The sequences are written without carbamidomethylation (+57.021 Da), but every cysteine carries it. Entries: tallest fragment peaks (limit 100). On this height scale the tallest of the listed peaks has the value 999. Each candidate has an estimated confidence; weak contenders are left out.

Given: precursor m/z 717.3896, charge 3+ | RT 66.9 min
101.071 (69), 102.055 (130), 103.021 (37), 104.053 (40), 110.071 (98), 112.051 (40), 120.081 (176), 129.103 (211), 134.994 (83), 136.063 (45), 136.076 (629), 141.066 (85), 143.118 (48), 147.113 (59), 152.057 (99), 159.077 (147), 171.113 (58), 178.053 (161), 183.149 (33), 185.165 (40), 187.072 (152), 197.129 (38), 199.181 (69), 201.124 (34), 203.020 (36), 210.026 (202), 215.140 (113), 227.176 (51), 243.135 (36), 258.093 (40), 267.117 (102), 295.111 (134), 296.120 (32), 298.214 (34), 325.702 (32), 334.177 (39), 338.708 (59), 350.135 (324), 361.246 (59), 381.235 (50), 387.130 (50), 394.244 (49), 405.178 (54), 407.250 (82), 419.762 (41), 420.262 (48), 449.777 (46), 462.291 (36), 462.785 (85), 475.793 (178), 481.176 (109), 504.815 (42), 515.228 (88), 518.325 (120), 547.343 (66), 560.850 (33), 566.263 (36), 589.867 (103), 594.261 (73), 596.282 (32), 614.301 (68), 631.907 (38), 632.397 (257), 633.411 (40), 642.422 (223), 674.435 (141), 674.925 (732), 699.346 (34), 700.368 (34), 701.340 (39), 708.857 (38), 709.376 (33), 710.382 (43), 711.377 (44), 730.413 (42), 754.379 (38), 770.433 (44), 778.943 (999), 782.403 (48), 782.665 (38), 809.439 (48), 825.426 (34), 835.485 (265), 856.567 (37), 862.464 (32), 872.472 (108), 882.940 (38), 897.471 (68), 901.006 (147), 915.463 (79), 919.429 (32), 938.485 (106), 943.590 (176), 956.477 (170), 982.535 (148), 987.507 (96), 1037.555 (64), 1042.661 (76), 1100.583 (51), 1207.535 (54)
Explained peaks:
y1	147.113
y3	361.246
y6	642.422
y9	943.590
y10	1042.661
y13 2+	730.413
y14 2+	778.943
y15 2+	835.485
y16 2+	901.006
y17 2+	982.535
b2	187.072
b3	350.135
b4	481.176
b5	594.261
y1-H2O	129.103
y8-NH3 2+	420.262
y14-NH3 2+	770.433
a2	159.077
a5	566.263
p-H2O 3+	711.377
int. PCEK	515.228
int. PCEKV	614.301
imm. E	102.055
imm. M	104.053
imm. Y	136.076
Assignment: GEYMIPCEKVSTLPAITLK, probability 0.99
Molecular formula: C96H160N22O29S2 | Calculated mass: 2149.1163 Da | Mass error: +14.3 ppm | Bonds covered: 10 of 18 | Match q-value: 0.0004 | Taxon: Homo sapiens | Cleavage: one end was not made by the enzyme

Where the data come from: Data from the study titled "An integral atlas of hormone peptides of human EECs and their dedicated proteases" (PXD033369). The biological source of the sample is Homo sapiens. Human ileum-derived organoids with doxycycline-inducible NEUROG3 were differentiated into enteroendocrine cells to study prohormone processing. CRISPR-Cas9 knockouts of hormone-processing proteases (PCSK1, PCSK2, PCSK1/PCSK2, CPE, CPB1 and others) were compared with parental and wild-type sibling clones by peptidomics of intracellular lysates and stimulated secretomes, in technical triplicates. Sample details: genotype: wild type. Proteolysis was carried out with trypsin. Spectrometer: Orbitrap Exploris 480.